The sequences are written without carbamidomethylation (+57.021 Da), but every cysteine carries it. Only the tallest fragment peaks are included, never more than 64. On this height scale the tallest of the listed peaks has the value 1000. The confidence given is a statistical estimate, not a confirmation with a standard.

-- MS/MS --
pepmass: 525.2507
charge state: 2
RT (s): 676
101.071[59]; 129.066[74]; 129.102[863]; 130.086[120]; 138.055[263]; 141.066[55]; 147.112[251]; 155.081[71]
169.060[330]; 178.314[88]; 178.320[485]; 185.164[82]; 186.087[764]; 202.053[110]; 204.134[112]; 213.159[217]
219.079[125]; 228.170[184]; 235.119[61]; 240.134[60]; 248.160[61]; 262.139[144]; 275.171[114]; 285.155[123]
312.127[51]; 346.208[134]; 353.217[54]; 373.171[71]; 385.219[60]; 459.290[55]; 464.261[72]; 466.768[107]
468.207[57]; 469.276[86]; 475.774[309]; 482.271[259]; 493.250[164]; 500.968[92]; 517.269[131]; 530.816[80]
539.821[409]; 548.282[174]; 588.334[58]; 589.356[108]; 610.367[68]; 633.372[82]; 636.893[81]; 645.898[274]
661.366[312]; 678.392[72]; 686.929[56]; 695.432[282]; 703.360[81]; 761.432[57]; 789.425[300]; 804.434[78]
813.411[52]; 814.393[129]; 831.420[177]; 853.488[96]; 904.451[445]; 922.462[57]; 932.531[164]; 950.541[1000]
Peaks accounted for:
y1 +K	147.112
y2 +G	204.134
y3 +A	275.171
y4 +A	346.208
y5 +I	459.290
y6 +E	588.334
y7 +D	703.360
y8 +Q	831.420
b2 +AM[+15.9949]	219.079
y1-H2O	129.102
y1-NH3	130.086
y8-H2O	813.411
y8-NH3	814.393
b2-CH4SO	155.081
p-CH4SO(2+)	493.250
Imm-Q	101.071
Match: AM[+15.9949]QDEIAAGK (prob. 0.90)
Error: +0.9 ppm
Bond coverage: 8 of 9
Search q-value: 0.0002
Neutral mass: 1048.487 Da
Residues whose order the peaks leave open: A1-M2

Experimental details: Sample conditions: organism: Homo sapiens; method: Orbitrap Fusion Lumos, trypsin digest, EThcD. Peptides were produced with trypsin as the protease. Dissociation method: HCD.